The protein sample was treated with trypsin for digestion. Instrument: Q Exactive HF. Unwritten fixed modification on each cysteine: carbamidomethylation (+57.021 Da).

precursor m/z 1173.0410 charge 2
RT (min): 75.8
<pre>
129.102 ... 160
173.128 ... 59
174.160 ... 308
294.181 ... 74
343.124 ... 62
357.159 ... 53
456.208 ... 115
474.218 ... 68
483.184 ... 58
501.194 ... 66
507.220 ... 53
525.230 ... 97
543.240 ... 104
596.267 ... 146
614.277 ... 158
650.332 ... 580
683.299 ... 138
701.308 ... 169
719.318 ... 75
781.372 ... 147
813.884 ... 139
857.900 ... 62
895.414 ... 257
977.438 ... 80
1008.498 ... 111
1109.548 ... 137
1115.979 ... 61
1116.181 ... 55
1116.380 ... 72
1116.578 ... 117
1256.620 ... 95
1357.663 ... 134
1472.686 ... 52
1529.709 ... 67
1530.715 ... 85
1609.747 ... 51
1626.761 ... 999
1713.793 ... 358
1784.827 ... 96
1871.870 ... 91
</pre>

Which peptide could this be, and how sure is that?
SLDGTSASPGDTFTLNMPCVFK [near certain]

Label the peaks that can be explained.
294.181 (y2), 650.332 (y5), 781.372 (y6), 895.414 (y7), 1008.498 (y8), 1109.548 (y9), 1256.620 (y10), 1357.663 (y11), 1472.686 (y12), 1529.709 (y13), 1626.761 (y14), 813.884 (y14^2), 1713.793 (y15), 1784.827 (y16), 1871.870 (y17), 474.218 (b5), 719.318 (b8), 129.102 (y1-H2O), 1609.747 (y14-NH3), 456.208 (b5-H2O), 543.240 (b6-H2O), 614.277 (b7-H2O), 701.308 (b8-H2O), 173.128 (a2), 357.159 (PCV internal), 1530.715 (y13 isotope)

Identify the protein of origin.
Agglutinin-like protein 3 (ALS3, Q59L12), residues 55 to 76.